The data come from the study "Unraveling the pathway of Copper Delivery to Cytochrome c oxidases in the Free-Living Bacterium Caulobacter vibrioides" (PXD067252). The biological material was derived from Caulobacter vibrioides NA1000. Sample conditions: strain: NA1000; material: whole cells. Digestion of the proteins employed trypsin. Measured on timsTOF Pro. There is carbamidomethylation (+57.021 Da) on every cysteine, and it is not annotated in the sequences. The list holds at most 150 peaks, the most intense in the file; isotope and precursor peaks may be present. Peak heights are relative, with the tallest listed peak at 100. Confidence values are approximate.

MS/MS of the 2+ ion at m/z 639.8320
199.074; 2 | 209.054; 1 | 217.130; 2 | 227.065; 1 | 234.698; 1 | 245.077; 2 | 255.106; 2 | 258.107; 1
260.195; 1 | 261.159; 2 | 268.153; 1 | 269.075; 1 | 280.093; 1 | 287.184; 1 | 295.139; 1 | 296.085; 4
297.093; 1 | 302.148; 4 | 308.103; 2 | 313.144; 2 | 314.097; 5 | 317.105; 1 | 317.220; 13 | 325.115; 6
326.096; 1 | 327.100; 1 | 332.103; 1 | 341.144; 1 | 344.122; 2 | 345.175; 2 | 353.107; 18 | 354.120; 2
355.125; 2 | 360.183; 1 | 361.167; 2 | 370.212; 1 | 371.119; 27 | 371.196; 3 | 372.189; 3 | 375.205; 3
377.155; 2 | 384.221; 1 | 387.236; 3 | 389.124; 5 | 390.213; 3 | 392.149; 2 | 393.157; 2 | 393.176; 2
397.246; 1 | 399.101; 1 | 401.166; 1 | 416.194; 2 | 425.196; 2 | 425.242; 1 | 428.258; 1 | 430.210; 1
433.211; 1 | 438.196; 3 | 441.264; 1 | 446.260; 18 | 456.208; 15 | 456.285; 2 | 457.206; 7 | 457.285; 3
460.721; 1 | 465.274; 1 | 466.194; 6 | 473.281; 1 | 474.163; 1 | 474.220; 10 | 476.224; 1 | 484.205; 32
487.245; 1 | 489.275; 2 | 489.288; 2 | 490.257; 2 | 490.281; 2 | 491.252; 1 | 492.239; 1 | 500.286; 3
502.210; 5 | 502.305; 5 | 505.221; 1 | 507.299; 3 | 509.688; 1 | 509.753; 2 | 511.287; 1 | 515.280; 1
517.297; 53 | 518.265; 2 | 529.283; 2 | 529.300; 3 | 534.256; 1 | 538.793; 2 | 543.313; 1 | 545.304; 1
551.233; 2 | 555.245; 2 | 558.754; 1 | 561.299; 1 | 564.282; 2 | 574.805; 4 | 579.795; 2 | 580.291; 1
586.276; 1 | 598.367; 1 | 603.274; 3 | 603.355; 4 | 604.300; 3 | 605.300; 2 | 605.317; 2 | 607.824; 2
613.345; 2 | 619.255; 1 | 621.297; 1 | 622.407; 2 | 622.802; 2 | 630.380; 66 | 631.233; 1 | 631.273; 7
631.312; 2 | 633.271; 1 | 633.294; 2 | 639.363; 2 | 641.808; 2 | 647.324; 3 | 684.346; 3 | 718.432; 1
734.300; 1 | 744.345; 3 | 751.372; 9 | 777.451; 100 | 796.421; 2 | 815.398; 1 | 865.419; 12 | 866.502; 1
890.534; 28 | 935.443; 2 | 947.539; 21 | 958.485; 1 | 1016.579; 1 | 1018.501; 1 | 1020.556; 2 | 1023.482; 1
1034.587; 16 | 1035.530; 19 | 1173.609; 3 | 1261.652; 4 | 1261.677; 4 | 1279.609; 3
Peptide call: EDSGLFLAEGLK
Assignment confidence: 99%
PTMs: none
Formula: C57H91N13O20
Calculated monoisotopic mass: 1277.6503 Da
Mass error: -0.7 ppm
Cleavages seen: 9 of 11
Protein: 23S rRNA methyltransferase (CCNA_01245, A0A0H3C6W2)
Residues: 27-38
Taxon: Caulobacter vibrioides
Precursor neutral mass: 1277.649 Da
Order taken from the database: E1-D2, L11-K12
Fragment ions: 227.065: b2-H2O, 245.077: b2, 258.107: internal AEG, 260.195: y2, 261.159: internal LF, 314.097: b3-H2O, 317.220: y3, 332.103: b3, 371.119: b4-H2O, 389.124: b4, 446.260: y4, 465.274: y9-H2O^2, 474.220: a5, 484.205: b5-H2O, 502.210: b5, 517.297: y5, 613.345: y6-NH3, 630.380: y6, 631.273: b6-H2O, 631.312: p-NH3^2, 744.345: b7-H2O, 777.451: y7, 815.398: b8-H2O, 890.534: y8, 947.539: y9, 1016.579: y10-H2O, 1034.587: y10
Another precursor seems to contribute: MIGLNFDVTNR (2+), giving 489.275: y4, 604.300: y5, 751.372: y6, 865.419: y7